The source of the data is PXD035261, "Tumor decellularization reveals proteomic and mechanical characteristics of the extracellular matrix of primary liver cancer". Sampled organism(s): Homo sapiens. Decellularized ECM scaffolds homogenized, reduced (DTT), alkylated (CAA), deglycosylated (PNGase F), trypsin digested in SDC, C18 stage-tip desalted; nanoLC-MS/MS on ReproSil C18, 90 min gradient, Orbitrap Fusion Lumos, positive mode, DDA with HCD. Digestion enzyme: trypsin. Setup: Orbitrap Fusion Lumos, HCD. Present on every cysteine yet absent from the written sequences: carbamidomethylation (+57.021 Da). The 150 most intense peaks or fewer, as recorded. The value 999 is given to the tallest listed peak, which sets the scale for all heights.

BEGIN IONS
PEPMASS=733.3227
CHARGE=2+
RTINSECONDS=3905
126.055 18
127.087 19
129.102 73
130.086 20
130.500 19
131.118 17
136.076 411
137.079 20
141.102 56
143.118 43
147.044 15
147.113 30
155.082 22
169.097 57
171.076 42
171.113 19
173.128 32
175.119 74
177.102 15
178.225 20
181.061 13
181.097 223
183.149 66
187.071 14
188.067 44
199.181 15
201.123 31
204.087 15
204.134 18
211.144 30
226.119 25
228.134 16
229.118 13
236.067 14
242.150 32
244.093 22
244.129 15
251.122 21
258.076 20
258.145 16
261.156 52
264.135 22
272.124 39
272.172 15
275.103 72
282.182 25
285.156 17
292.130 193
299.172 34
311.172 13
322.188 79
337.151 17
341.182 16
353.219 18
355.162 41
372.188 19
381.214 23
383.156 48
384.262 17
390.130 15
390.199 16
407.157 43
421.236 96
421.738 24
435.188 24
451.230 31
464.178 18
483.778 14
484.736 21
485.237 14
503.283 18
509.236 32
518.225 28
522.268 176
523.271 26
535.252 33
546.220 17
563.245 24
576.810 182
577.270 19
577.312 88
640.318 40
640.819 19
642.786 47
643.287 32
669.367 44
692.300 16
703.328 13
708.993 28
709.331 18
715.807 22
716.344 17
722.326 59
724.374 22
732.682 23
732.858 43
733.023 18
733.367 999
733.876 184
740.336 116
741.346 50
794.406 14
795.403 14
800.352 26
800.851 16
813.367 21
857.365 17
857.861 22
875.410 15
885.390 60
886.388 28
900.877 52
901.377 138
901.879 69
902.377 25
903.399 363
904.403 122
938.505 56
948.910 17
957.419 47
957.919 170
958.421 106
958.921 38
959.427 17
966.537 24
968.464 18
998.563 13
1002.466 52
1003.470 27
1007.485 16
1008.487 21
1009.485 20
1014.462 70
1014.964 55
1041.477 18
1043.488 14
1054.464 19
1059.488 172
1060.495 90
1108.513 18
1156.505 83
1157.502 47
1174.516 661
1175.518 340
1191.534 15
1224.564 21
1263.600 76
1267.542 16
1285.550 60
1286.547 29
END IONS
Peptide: YQDGVYW(diox)AEFR
Certainty: 90%
Runners-up: none found
Mods: dioxidation on W7; Elemental formula: C68H88N16O21; Bonds covered: 9 of 10; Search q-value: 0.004; Residues whose order the peaks leave open: Y1-Q2
Fragment ions: 136.08 [Y immonium]; 137.08 [Y immonium 13C]; 175.12 [y1]; 244.09 [internal QD]; 264.14 [a2]; 272.12 [internal DGV]; 275.10 [b2-NH3]; 292.13 [b2]; 322.19 [y2]; 390.13 [b3-NH3]; 407.16 [b3]; 435.19 [internal DGVY]; 451.23 [y3]; 464.18 [b4]; 522.27 [y4]; 523.27 [y4 13C]; 535.25 [a5]; 546.22 [b5-NH3]; 563.25 [b5]; 642.79 [y10-H2O 2+]; 643.29 [y10-H2O 2+ 13C]; 722.33 [y5-H2O]; 740.34 [y5]; 741.35 [y5 13C]; 885.39 [y6-H2O]; 886.39 [y6-H2O 13C]; 903.40 [y6]; 904.40 [y6 13C]; 1002.47 [y7]; 1003.47 [y7 13C]; 1041.48 [y8-H2O]; 1059.49 [y8]; 1060.50 [y8 13C]; 1156.51 [y9-H2O]; 1157.50 [y9-H2O 13C]; 1174.52 [y9]; 1175.52 [y9 13C]; 1285.55 [y10-NH3]; 1286.55 [y10-NH3 13C]